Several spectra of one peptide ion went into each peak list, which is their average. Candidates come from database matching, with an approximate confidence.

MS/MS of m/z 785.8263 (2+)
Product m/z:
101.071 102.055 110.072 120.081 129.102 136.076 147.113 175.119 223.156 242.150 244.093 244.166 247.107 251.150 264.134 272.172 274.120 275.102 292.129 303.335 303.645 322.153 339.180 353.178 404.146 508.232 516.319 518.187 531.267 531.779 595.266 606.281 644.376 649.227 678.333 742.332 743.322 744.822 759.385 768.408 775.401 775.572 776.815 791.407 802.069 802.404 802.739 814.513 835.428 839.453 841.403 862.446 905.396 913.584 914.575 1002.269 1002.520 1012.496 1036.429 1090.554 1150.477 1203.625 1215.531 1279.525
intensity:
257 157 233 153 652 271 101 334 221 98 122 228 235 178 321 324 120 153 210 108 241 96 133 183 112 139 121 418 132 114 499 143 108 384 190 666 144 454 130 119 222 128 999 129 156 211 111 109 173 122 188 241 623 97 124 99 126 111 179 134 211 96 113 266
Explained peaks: 776.815 = p-H2O++; 742.332 = y5; 905.396 = y6; 595.266 = y4; 518.187 = b4-NH3; 649.227 = b5-NH3; 175.119 = y1; 264.134 = a2; 136.076 = immonium Y; 1279.525 = y9; 101.071 = a1; 1150.477 = y8; 292.129 = b2; 678.333 = y5-CH4SO; 841.403 = y6-CH4SO; 1036.429 = y7; 102.055 = immonium E; 275.102 = b2-NH3; 120.081 = immonium F; 508.232 = y3; 531.267 = y4-CH4SO; 244.093 = int(EN); 274.120 = b2-H2O; 1215.531 = y9-CH4SO; 404.146 = b3-NH3; 322.153 = y2
Sequences that fit:
1. QYENMYFSWM(ox)R [0.99]
Mods: oxidation on M10
Calculated monoisotopic mass: 1569.6381 Da
Matched intensity: 52%
Cleavages seen: 9 of 10
Source protein: Valine--tRNA ligase (valS, P07118)
Protein positions: 408-418
Species: Escherichia coli

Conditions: This one is from Escherichia coli. The spectra were recorded with HCD fragmentation.